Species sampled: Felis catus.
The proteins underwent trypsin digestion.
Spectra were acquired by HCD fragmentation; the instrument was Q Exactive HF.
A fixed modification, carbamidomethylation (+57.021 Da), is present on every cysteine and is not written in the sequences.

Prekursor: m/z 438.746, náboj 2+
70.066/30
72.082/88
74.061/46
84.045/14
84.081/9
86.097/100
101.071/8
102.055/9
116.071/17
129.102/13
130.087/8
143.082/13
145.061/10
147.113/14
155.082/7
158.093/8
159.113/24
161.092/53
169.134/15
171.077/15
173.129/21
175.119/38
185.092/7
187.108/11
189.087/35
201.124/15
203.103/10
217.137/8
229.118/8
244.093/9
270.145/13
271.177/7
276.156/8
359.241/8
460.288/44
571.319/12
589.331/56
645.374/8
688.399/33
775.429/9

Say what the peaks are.
* 175.119 = y1 +R
* 359.241 = y3 +AL
* 460.288 = y4 +T
* 589.331 = y5 +E
* 688.399 = y6 +V
* 775.429 = y7 +S
* 189.087 = b2 +TS
* 158.093 = y1-NH3
* 271.177 = y2-NH3
* 571.319 = y5-H2O
* 171.077 = b2-H2O
* 270.145 = b3-H2O
* 74.061 = a1
* 161.092 = a2
* 159.113 = internal SV-CO
* 187.108 = internal SV
* 201.124 = internal VE-CO
* 229.118 = internal VE
* 72.082 = imm(V)
* 84.045 = imm(E-H2O)
* 86.097 = imm(L/I)
* 102.055 = imm(E)

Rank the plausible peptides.
TSVETALR
Est. probability: 99%